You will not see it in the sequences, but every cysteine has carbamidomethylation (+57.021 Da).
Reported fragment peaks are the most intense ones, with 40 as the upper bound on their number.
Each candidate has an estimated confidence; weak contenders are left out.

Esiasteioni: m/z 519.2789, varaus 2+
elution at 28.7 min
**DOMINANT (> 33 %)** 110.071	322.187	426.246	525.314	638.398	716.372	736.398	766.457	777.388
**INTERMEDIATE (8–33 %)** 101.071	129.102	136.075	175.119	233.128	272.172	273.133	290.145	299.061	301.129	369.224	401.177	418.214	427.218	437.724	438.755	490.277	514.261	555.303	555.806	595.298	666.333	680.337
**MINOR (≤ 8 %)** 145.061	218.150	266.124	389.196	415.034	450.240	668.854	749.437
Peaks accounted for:
- 175.119: y_1
- 490.277: y_4
- 427.218: y_7^2
- 322.187: b_3
- 716.372: b_7
- 418.214: y_7-18^2
- 110.071: imm. H
First choice: IAHPEPAFR (confidence 98%)
Modifications: none
Molecular formula: C48H72N14O12
Cleavages seen: 5 of 8
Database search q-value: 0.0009
From protein: Mitochondrial intermediate peptidase (MIPEP, Q99797)
Position in protein: 127-135
Stretches of unproven order: I1-A2, P4-E5, P6-A7
Further peaks fit a co-eluting peptide: SGQQIVGPPR, 2+, precursor 519.79. Ions: b_2 145.061, y_2 272.172, y_3 369.224, b_4 401.177, y_4 426.246, b_5 514.261, y_5 525.314, y_6 638.398, y_7 766.457

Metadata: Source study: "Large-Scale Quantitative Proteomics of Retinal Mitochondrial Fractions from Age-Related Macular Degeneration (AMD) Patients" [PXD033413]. The sample was obtained from Homo sapiens. Sample details: material: retinal pigment epithelium, organelle-enriched fraction; clinical group: no AMD (Minnesota Grading System stage 1). Proteolysis was carried out with trypsin. Acquisition instrument: Orbitrap Fusion Lumos.